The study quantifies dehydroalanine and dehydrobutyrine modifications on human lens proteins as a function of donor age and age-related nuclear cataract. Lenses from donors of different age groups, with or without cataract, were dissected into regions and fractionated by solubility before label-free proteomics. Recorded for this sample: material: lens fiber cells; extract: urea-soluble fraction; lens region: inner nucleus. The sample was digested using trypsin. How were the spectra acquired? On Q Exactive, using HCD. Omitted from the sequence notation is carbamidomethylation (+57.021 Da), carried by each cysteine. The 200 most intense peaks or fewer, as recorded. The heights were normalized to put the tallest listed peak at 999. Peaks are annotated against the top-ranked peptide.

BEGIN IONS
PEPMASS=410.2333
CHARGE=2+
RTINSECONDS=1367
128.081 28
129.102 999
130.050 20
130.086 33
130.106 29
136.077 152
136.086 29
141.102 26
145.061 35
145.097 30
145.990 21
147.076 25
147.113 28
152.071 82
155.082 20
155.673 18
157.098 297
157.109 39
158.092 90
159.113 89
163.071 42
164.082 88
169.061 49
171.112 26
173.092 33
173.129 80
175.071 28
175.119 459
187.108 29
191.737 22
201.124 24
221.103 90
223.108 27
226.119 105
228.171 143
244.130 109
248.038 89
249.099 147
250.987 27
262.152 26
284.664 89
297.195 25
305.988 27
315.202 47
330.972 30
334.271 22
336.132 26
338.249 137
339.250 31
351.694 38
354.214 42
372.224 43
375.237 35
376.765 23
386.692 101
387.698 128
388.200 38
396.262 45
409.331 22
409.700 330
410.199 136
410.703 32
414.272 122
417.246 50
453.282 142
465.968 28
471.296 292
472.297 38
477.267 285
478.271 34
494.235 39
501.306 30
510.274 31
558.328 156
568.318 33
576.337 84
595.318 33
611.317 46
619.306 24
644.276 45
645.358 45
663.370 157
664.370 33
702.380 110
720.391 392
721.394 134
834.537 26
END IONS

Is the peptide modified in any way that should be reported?
None to report.

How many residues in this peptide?
9 residues long.

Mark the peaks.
[(129.102, "a2"), (720.391, "y8"), (157.098, "b2"), (471.296, "b5"), (477.267, "y5"), (663.370, "y7"), (558.328, "y6-H2O"), (228.171, "int(VK)"), (453.282, "b5-H2O"), (721.394, "y8 isotope"), (414.272, "int(SVKV)"), (702.380, "y8-H2O"), (244.130, "b3"), (226.119, "b3-H2O"), (159.113, "int(SV-CO)"), (576.337, "y6"), (315.202, "int(SVK)"), (645.358, "y7-H2O"), (372.224, "int(GSVK)"), (163.071, "y2"), (472.297, "b5 isotope"), (351.694, "y8-H2O++"), (145.061, "y2-H2O"), (478.271, "y5 isotope"), (664.370, "y7 isotope"), (130.106, "a2 isotope"), (187.108, "int(SV)"), (175.071, "int(SS)"), (297.195, "int(SVK-H2O)"), (147.076, "int(SS-CO)")]

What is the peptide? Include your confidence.
VGSVKVSSG
Reliability: 0.99